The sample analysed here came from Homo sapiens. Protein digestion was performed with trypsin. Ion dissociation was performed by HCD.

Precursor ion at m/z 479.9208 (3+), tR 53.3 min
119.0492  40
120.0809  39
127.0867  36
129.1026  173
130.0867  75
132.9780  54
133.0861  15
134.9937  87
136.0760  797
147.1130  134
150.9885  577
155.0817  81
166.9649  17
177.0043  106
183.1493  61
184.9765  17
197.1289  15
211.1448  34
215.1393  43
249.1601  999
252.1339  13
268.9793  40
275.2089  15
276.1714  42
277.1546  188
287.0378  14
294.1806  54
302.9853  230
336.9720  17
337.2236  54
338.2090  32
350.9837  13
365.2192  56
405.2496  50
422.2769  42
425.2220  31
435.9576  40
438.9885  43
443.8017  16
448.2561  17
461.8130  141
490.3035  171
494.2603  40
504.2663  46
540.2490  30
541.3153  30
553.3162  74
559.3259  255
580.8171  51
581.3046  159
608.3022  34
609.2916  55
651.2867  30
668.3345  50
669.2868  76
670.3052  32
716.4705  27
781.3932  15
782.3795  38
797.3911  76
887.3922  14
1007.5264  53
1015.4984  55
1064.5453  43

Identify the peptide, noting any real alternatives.
YLPGPLQ(+0.98)DMFKK, high, 99%

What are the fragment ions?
[(120.0809, "imm(F)"), (127.0867, "int(PG-CO)"), (129.1026, "y1-H2O"), (130.0867, "y1-NH3"), (136.0760, "imm(Y)"), (147.1130, "y1"), (155.0817, "int(PG)"), (183.1493, "int(LP-CO)"), (211.1448, "int(LP)"), (249.1601, "a2"), (252.1339, "int(PGP)"), (275.2089, "y2"), (276.1714, "int(FK)"), (277.1546, "b2"), (365.2192, "int(LPGP)"), (405.2496, "y3-NH3"), (422.2769, "y3"), (494.2603, "int(PGPLQ(+0.98))"), (504.2663, "y8^2"), (553.3162, "y4"), (581.3046, "y10^2"), (609.2916, "int(PGPLQ(+0.98)D)"), (797.3911, "y6"), (1007.5264, "y8"), (1064.5453, "y9")]